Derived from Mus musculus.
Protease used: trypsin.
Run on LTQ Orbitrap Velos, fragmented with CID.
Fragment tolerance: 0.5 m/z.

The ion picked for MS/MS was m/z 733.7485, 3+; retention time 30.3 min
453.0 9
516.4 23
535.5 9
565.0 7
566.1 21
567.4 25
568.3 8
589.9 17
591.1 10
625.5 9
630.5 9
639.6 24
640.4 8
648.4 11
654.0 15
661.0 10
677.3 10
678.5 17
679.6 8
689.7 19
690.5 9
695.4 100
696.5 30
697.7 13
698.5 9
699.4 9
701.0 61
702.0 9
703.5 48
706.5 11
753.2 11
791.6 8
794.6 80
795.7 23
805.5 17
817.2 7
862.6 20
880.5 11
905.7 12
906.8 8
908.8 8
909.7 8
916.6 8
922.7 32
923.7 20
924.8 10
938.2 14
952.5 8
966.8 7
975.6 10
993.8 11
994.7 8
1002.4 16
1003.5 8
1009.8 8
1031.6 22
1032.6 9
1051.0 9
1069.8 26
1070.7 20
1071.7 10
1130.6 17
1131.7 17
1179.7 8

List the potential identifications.
VPEDLK(+8.01)DPEVFQVQSLVLK(+8.01)
Certainty: 99%

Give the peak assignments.
695.4 -> y6, 794.6 -> y7, 701.0 -> y18^3+, 703.5 -> b12^2+, 922.7 -> y8, 696.5 -> y6 iso1, 1069.8 -> y9, 567.4 -> y5, 639.6 -> b11^2+, 795.7 -> y7 iso1, 516.4 -> b9^2+, 1031.6 -> b9, 566.1 -> b10^2+, 923.7 -> y8 iso1, 1070.7 -> y9 iso1, 1130.6 -> b10, 805.5 -> b7, 678.5 -> y6-NH3, 1002.4 -> y17^2+, 753.2 -> b13^2+, 535.5 -> y9^2+, 1051.0 -> y18^2+, 630.5 -> b11-H2O^2+, 1032.6 -> b9 iso1, 568.3 -> y5 iso1, 679.6 -> y6-NH3 iso1, 817.2 -> b14^2+, 966.8 -> b17^2+

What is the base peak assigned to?
Identity of m/z 695.4: y6 - the last 6 residues (QSLVLK), charge 1+.

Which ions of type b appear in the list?
b7, b9, b10, b11, b12, b13, b14 and b17.